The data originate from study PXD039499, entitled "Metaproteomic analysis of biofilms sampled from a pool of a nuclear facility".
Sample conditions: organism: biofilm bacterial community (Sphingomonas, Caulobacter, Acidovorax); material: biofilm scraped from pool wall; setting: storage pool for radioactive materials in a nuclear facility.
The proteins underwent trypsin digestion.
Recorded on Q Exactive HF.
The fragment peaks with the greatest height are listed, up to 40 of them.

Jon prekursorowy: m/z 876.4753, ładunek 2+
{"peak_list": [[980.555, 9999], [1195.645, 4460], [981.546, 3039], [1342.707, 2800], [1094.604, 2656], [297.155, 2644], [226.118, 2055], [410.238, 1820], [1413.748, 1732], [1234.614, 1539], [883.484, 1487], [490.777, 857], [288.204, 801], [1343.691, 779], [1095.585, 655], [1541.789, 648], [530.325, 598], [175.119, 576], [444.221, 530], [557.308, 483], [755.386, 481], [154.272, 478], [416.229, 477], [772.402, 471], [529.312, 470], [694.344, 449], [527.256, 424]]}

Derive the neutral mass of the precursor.
1750.936 Da, calculated as (m/z − 1.00728) × 2.

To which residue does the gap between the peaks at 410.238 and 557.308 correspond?
The interval measures 147.070 and matches phenylalanine (F), residue mass 147.068.

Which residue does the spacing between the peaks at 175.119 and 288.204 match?
The step is 113.085; leucine or isoleucine (L/I) has residue mass 113.084 and matches it.

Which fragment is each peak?
175.119 → y1 +R
288.204 → y2 +I
530.325 → y4 +LE
883.484 → y8
980.555 → y9 +P
490.777 → y9++
1094.604 → y10 +N
1195.645 → y11 +T
1342.707 → y12 +F
1413.748 → y13 +A
1541.789 → y14 +Q
410.238 → b4
557.308 → b5 +F
772.402 → b7 +TN
755.386 → b7-NH3
529.312 → a5
226.118 → internal-PQ
297.155 → internal-PQA
444.221 → internal-PQAF

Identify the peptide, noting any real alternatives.
LPQAFTNPPNAALEIR
How sure: confident, 99%
Next best: -

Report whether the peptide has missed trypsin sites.
Count: 0.

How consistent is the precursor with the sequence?
Computed m/z 876.4756, giving -0.3 ppm error.